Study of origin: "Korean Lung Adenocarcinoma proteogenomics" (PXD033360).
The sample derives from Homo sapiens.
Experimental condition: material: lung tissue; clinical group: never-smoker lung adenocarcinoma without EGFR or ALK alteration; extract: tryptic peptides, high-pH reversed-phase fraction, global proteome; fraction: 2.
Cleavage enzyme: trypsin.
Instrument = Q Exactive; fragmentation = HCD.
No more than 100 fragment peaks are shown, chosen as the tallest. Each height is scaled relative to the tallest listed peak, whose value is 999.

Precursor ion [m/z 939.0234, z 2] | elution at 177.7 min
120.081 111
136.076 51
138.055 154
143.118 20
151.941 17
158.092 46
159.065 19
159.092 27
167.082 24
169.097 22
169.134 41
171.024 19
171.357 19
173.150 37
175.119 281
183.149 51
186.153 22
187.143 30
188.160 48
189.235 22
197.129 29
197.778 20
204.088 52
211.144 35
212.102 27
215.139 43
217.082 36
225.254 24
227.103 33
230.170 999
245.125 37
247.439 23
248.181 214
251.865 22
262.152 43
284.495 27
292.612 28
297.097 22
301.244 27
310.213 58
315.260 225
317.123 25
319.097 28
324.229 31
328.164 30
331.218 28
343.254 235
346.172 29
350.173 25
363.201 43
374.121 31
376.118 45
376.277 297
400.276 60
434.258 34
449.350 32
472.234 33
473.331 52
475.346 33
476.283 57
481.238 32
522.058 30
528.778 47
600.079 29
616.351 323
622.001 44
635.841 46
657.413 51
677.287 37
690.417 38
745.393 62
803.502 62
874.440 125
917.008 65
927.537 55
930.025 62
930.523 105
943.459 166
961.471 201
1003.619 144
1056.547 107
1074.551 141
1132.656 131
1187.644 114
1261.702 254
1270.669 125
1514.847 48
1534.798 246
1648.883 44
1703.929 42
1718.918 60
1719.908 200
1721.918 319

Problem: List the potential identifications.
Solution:
1. (tmt)-LGTDEESILTLLTSR - 99%

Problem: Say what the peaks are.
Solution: y1 175.12; y2 262.15; y3 363.20; y4 476.28; y6 690.42; y7 803.50; y9 1003.62; y10 1132.66; y11 1261.70; y14 1534.80; b1 343.25; b2 400.28; b4 616.35; b5 745.39; b6 874.44; b7 961.47; b8 1074.55; b9 1187.64; b12 1514.85; y1-17 158.09; y2-17 245.13; y3-17 346.17; b7-18 943.46; b8-18 1056.55; b10-18 1270.67; a1 315.26; a3 473.33; prec-18^2 930.03; prec-17^2 930.52; int(LT-28) 187.14; int(LT-18) 197.13; int(LT) 215.14; int(TD) 217.08; int(DEE) 374.12; tag ion 230.17

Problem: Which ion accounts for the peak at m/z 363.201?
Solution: The signal at m/z 363.201 is annotated y3: the last 3 residues (TSR), charge 1+.